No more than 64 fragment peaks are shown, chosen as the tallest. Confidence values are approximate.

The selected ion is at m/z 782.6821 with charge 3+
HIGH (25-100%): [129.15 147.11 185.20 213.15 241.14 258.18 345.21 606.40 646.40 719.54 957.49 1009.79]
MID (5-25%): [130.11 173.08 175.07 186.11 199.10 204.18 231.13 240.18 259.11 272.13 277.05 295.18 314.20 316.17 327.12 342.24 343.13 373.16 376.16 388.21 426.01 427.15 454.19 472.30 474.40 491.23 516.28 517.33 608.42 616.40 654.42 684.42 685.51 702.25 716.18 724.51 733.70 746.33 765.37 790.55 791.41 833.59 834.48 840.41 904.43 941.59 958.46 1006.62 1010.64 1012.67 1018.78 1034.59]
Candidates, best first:
  VITS[Phospho]DRSSEVGTDEALDDTQK | 65%
  VIT[Phospho]SDRSSEVGTDEALDDTQK | 15%
  VITSDRSS[Phospho]EVGTDEALDDTQK | 10%
  VITSDRS[Phospho]SEVGTDEALDDTQK | 5%
The doubt is over which residue is modified.
From protein: STE20-like serine/threonine-protein kinase (Slk, O54988)
Fragment annotation (top candidate):
- y1-18, 129.15
- y1, 147.11
- a2, 185.20
- b2, 213.15
- b4(2+), 241.14
- y2-17, 258.18
- b3, 314.20
- y3, 376.16
- y4, 491.23
- y5 or b11(2+), 606.40
- y12(2+), 646.40
- b6-98, 654.42
- y6, 719.54
- b15-98(2+), 765.37
- y7, 790.55
- b9-98, 957.49
- b9-98+i, 958.46
- y9, 1034.59

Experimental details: The sample analysed here came from Mus musculus. Note that the instrument was Orbitrap Fusion Lumos. The fragment scans are low resolution (about ±0.5 m/z).